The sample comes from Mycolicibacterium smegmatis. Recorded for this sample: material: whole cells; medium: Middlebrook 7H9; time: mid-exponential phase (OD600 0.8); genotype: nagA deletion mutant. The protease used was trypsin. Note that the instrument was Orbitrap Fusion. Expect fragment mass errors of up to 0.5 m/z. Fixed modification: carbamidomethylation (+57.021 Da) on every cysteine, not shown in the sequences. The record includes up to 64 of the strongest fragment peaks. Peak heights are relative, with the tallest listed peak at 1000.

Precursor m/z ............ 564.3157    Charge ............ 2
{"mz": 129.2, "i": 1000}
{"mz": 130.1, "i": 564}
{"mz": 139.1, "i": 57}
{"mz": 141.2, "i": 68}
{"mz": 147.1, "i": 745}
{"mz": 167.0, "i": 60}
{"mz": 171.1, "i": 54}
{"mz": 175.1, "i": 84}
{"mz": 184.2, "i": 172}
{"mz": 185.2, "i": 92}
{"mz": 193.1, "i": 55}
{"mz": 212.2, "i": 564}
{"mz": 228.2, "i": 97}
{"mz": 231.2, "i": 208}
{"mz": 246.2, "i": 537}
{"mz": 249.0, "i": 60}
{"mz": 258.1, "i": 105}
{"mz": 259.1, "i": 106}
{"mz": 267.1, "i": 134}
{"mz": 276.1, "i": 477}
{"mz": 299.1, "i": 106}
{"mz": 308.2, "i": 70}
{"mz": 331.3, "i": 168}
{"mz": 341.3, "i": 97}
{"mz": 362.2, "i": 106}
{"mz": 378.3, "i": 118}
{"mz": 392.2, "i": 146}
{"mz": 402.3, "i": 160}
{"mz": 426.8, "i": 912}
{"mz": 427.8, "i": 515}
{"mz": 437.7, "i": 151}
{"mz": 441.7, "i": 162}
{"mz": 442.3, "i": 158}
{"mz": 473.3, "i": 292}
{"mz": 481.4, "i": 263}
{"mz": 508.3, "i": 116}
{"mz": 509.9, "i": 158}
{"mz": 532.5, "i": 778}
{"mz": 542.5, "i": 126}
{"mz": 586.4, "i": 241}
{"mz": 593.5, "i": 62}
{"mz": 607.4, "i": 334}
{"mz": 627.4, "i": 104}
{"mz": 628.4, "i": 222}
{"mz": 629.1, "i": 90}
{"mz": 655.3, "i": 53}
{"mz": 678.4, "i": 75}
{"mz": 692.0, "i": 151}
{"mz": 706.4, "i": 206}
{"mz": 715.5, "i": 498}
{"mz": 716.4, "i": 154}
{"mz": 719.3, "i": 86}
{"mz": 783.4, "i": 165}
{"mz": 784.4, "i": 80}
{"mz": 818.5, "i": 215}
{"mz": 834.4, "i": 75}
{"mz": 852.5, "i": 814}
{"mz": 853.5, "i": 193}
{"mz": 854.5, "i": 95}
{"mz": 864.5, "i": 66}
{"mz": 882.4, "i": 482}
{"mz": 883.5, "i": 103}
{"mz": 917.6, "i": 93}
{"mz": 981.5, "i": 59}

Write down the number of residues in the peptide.
Number of residues: 10.

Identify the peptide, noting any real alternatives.
M(+15.99)KHEIAGVVK
Certainty: 0.99
Next best: none

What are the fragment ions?
y_1-H2O (129.2); y_8^2 (426.8); y_8 (852.5); y_1 (147.1); y_2 (246.2); y_7 (715.5); b_8 (882.4); b_2 (276.1); y_5 (473.3); y_6 (586.4); y_8 13C (853.5); b_7 (783.4); y_4 (402.3); y_7 13C (716.4); b_7^2 (392.2); b_2-NH3 (259.1); b_2-H2O (258.1); b_8 13C (883.5); b_7 13C (784.4); y_8-H2O (834.4); b_8-H2O (864.5); b_9 (981.5); b_5 (655.3)

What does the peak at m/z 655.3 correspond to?
The ion b_5 gives the peak at m/z 655.3; it corresponds to the first 5 residues (MKHEI), charge 1+.

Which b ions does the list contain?
b2, b5, b7, b8 and b9.

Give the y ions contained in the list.
y1, y2, y4, y5, y6, y7 and y8.

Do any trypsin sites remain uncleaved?
It contains 1, located after K2.